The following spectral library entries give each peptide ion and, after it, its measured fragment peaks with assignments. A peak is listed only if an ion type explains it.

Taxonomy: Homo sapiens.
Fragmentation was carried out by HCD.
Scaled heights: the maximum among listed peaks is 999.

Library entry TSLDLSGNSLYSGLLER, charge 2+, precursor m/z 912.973
161.093 ; intensité 212 <a2+>
171.077 ; intensité 151 <b2-H2O+>
173.129 ; intensité 200 <int. SL-CO>
175.120 ; intensité 557 <y1+>
183.113 ; intensité 66 <int. SL-H2O>
189.088 ; intensité 405 <b2+>
201.124 ; intensité 358 <int. SL>
229.119 ; intensité 243 <int. LD>
284.162 ; intensité 324 <b3-H2O+>
304.163 ; intensité 213 <y2+>
316.152 ; intensité 319 <int. SLD>
399.188 ; intensité 265 <b4-H2O+>
417.199 ; intensité 361 <b4+>
417.249 ; intensité 224 <y3+>
512.275 ; intensité 139 <b5-H2O+>
587.354 ; intensité 372 <y5+>
657.365 ; intensité 52 <y6-NH3+>
674.386 ; intensité 849 <y6+>
820.429 ; intensité 63 <y7-NH3+>
837.451 ; intensité 927 <y7+>
950.534 ; intensité 437 <y8+>
1037.567 ; intensité 512 <y9+>
1151.613 ; intensité 252 <y10+>
1191.604 ; intensité 171 <y11-NH3+>
1208.633 ; intensité 834 <y11+>
1278.635 ; intensité 211 <y12-NH3+>
1295.663 ; intensité 999 <y12+>
1408.746 ; intensité 215 <y13+>
1523.771 ; intensité 153 <y14+>
Est. probability: 0.99

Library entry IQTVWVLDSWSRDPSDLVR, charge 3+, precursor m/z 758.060
159.092 ; intensité 86 <imm(W)>
175.118 ; intensité 139 <y1+>
225.122 ; intensité 143 <b2-NH3+>
242.149 ; intensité 460 <b2+>
325.185 ; intensité 290 <b3-H2O+>
343.195 ; intensité 126 <b3+>
387.268 ; intensité 121 <y3+>
659.326 ; intensité 501 <y11++>
686.378 ; intensité 774 <y6+>
773.381 ; intensité 283 <y13++>
822.918 ; intensité 460 <y14++>
915.957 ; intensité 999 <y15++>
939.496 ; intensité 101 <y8-H2O+>
965.488 ; intensité 278 <y16++>
1016.016 ; intensité 849 <y17++>
Est. probability: 0.99

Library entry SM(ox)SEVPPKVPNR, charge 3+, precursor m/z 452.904
158.092 ; intensité 31 <y1-NH3+>
171.078 ; intensité 101 <b2-CH4SO+>
175.120 ; intensité 69 <y1+>
235.076 ; intensité 150 <b2+>
272.137 ; intensité 34 <y2-NH3+>
316.152 ; intensité 32 <int. SEV>
323.209 ; intensité 146 <int. PPK>
355.721 ; intensité 162 <y6++>
386.216 ; intensité 443 <y3+>
404.247 ; intensité 999 <y7++>
431.572 ; intensité 152 <precursor-CH4SO+++>
485.286 ; intensité 157 <y4+>
561.820 ; intensité 235 <y10++>
613.379 ; intensité 66 <y5+>
710.433 ; intensité 339 <y6+>
807.493 ; intensité 370 <y7+>
Est. probability: 0.99